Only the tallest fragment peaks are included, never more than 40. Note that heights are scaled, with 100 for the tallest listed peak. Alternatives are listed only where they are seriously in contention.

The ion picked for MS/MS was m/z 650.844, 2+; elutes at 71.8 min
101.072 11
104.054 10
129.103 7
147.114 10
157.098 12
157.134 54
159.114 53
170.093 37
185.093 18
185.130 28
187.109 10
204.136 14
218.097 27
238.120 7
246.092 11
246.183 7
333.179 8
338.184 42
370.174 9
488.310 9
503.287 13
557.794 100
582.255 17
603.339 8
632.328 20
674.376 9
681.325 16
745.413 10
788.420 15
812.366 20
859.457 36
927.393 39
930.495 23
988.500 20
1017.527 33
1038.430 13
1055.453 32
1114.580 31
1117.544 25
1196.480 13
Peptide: SVPSANIEGLEGK
Certainty: very high, 99%
Alternatives: none
Mods: none
Calculated mass: 1299.6670 Da
Matched intensity: 47%
Bond coverage: 10 of 12
From protein: Neuroblast differentiation-associated protein AHNAK (AHNAK, Q09666)
Position in protein: 357-369
Species: Homo sapiens
Neutral mass: 1299.673 Da
Interpreted peaks: 147.114: y1, 204.136: y2, 333.179: y3, 503.287: y5, 632.328: y6, 745.413: y7, 859.457: y8, 930.495: y9, 1017.527: y10, 1114.580: y11, 557.794: y11^2, 187.109: b2, 129.103: y1-18, 159.114: a2, 157.098: PS-28 internal, 185.093: PS internal, 370.174: PSAN internal

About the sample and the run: Material from Homo sapiens was analysed. The sample: material: saliva; clinical group: healthy; fraction: 1. Precursor fragmentation: HCD.